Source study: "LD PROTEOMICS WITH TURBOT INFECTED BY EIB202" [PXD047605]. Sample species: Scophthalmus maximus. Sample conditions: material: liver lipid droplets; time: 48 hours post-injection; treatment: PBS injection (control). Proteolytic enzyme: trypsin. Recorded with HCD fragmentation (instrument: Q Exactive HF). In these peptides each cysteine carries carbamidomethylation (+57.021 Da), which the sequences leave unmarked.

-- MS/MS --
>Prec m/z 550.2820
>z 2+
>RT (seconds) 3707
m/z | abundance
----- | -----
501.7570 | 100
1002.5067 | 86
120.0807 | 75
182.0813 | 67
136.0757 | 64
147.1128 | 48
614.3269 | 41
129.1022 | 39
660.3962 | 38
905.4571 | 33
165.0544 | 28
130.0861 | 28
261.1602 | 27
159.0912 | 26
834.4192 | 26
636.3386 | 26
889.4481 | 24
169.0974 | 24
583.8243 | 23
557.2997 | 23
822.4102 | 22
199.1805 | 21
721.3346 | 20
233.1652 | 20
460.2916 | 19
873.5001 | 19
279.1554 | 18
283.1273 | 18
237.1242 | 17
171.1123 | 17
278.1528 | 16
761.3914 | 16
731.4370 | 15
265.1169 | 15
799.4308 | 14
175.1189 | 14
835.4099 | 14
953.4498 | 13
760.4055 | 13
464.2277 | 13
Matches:
1. PPAIQEWMK	confident, 99%
Monoisotopic mass: 1098.5532 Da
Matched intensity: 42%
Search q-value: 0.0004
Neutral mass: 1098.549 Da
Peptide ends: one end was not made by the enzyme
Residues the ladder does not order: Q5-E6
Matched peaks: y8++ (501.7570), y8+ (1002.5067), y1+ (147.1128), y1-H2O+ (129.1022), y7+ (905.4571), y1-NH3+ (130.0861), immonium W (159.0912), y6+ (834.4192), b6+ (636.3386), b7+ (822.4102), y5+ (721.3346), y2+ (278.1528), b8+ (953.4498), y3+ (464.2277)